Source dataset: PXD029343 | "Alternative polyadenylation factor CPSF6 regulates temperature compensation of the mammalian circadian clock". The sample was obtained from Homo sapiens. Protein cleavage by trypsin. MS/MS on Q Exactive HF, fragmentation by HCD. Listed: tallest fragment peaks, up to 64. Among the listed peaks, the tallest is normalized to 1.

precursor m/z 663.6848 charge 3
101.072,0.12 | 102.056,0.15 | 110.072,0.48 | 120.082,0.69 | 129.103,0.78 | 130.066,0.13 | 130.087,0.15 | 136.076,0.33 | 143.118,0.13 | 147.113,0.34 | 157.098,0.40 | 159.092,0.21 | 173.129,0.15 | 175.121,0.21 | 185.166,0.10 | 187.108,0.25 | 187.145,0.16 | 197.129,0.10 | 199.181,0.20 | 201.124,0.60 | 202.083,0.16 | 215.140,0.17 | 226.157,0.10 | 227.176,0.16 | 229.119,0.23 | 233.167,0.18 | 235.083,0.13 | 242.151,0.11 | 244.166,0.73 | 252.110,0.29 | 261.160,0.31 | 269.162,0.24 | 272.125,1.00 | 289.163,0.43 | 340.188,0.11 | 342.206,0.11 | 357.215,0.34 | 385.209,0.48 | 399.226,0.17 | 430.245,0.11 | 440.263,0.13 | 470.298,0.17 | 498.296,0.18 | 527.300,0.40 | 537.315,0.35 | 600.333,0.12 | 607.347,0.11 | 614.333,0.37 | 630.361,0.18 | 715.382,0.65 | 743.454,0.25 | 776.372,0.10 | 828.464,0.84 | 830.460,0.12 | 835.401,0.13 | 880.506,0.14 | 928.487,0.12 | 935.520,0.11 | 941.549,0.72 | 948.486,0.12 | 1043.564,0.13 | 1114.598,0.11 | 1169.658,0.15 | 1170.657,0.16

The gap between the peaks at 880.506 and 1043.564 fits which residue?
The step is 163.058; tyrosine (Y) has residue mass 163.063 and matches it.

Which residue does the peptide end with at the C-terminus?
It is arginine (R).

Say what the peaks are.
175.12 y1 +R | 289.16 y2 +N | 630.36 y5 +IID | 743.45 y6 +L | 880.51 y7 +H | 1043.56 y8 +Y | 1114.60 y9 +A | 607.35 y10^2 +V | 252.11 b2 +NH | 776.37 b7 | 235.08 b2-NH3 | 928.49 b9-H2O | 101.07 imm(Q) | 110.07 imm(H) | 136.08 imm(Y)

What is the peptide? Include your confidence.
NHQDPLAVAYHLIIDNR (99%)
Likely co-fragmented peptide: GVDILLTSPWPK (2+, m/z 663.38): 147.11 y1 | 157.10 b2 | 244.17 y2 | 272.13 b3 | 385.21 b4 | 430.25 y3 | 498.30 b5 | 527.30 y4 | 614.33 y5 | 715.38 y6 | 828.46 y7 | 941.55 y8 | 1169.66 y10